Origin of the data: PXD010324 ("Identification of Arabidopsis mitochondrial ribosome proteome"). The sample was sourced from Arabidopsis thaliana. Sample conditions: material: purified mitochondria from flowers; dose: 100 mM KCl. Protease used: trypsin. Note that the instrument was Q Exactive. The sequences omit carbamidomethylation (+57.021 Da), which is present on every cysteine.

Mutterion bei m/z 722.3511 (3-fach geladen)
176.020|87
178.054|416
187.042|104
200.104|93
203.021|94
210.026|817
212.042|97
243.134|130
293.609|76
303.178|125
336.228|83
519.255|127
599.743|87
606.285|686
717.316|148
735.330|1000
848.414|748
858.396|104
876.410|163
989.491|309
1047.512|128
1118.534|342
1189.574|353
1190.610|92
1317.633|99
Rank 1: ESSTRVSELEAQLESSEQR (confident)
Formula: C86H145N27O38; Calculated monoisotopic mass: 2164.0244 Da; Mass error: +3.3 ppm; Bonds covered: 9 of 18; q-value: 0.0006; Order not shown by the fragments: E1-E8, S16-E17, Q18-R19
Peaks accounted for:
m/z 200.104: int AQ
m/z 243.134: int EL
m/z 303.178: y2
m/z 519.255: y4
m/z 606.285: y5
m/z 717.316: y6-H2O
m/z 735.330: y6
m/z 848.414: y7
m/z 858.396: b8-H2O
m/z 876.410: b8
m/z 989.491: b9
m/z 1047.512: y9
m/z 1118.534: b10
m/z 1189.574: b11
m/z 1317.633: b12